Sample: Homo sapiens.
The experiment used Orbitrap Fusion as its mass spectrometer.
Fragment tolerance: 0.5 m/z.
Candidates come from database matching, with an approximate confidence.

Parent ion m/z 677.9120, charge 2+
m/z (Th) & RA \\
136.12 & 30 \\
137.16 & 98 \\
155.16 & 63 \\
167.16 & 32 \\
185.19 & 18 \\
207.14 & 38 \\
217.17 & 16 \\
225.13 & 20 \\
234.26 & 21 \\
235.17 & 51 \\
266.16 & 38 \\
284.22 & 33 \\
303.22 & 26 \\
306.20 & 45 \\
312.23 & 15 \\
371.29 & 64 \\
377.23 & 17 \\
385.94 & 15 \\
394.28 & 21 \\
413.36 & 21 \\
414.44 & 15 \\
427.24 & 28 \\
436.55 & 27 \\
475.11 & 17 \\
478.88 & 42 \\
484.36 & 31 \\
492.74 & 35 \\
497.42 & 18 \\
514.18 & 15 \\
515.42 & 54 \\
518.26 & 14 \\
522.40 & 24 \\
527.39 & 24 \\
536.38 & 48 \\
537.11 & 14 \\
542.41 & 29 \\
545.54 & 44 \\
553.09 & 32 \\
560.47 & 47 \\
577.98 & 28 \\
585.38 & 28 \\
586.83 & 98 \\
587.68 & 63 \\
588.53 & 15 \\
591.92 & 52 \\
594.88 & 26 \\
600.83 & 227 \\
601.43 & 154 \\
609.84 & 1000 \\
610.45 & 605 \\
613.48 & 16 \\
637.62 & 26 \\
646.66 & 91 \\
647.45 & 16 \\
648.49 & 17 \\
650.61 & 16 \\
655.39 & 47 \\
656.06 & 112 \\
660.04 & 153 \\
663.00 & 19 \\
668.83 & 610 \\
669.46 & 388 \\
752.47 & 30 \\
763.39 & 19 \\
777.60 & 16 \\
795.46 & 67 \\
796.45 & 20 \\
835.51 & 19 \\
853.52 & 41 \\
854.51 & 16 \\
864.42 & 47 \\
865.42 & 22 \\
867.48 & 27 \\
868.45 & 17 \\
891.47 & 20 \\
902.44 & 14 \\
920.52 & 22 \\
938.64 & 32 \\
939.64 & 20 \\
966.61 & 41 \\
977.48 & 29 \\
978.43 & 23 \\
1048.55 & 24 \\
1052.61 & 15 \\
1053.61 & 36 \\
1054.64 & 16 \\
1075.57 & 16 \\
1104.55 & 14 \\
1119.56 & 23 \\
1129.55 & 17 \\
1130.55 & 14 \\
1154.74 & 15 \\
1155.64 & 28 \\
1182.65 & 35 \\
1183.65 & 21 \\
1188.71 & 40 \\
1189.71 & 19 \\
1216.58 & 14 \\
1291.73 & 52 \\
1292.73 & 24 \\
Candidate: R[Label:13C(6)15N(4)]LNR[Label:13C(6)15N(4)]PLTLSEK[Label:13C(6)15N(2)]
ID confidence: very strong
Runners-up: none
Mods: a heavy SILAC label on R1, a heavy SILAC label on R4 and a heavy SILAC label on K11; Theoretical neutral mass: 1353.8087 Da; Mass error: +0.6 ppm; Bonds covered: 8 of 10; Protein: Aconitate hydratase, mitochondrial (ACO2, Q99798); Residues: 58-68; Species: Homo sapiens; Neutral mass: 1353.809 Da; Stretches of unproven order: L2-N3, P5-L6
Peak assignments: 137.16: y1-H2O | 155.16: y1 | 266.16: y2-H2O | 284.22: y2 | 371.29: y3 | 394.28: b3 | 484.36: y4 | 542.41: b4-H2O | 560.47: b4 | 585.38: y5 | 600.83: b10++ | 668.83: parent-H2O++ | 752.47: b6-H2O | 795.46: y7 | 796.45: y7 isotope | 853.52: b7-H2O | 966.61: b8-H2O | 1053.61: b9-H2O | 1182.65: b10-H2O | 1188.71: y10 | 1189.71: y10 isotope